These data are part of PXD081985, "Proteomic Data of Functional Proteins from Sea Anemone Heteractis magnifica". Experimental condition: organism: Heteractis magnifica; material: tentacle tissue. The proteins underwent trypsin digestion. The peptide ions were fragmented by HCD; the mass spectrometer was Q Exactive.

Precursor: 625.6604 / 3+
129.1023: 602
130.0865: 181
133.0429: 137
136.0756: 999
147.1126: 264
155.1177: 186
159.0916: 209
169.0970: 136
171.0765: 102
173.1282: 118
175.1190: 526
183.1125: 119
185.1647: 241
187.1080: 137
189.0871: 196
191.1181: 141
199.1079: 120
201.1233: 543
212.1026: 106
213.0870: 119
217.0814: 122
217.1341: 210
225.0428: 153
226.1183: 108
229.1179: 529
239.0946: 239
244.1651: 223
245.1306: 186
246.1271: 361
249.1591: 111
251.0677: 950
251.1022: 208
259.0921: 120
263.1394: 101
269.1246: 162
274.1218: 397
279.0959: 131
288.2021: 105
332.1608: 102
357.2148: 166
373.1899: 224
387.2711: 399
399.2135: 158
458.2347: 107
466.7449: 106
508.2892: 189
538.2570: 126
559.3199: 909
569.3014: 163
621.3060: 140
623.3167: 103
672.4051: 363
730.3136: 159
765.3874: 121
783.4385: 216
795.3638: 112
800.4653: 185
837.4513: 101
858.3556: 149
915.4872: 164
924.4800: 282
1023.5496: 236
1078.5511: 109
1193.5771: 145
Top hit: [+26.0157]-KGDNKIDYDQIGDVLR
Reliability: 0.70
Could also be: none of these (prob. 0.30)
Measured neutral mass: 1873.959 Da
Peaks accounted for: 136.0756: imm. Y; 155.1177: b1; 175.1190: y1; 212.1026: b4-18^2; 288.2021: y2; 357.2148: int KID; 387.2711: y3; 399.2135: b7^2; 538.2570: b9^2; 559.3199: y5; 569.3014: b5; 672.4051: y6; 783.4385: y7-17; 800.4653: y7; 915.4872: y8; 1078.5511: y9; 1193.5771: y10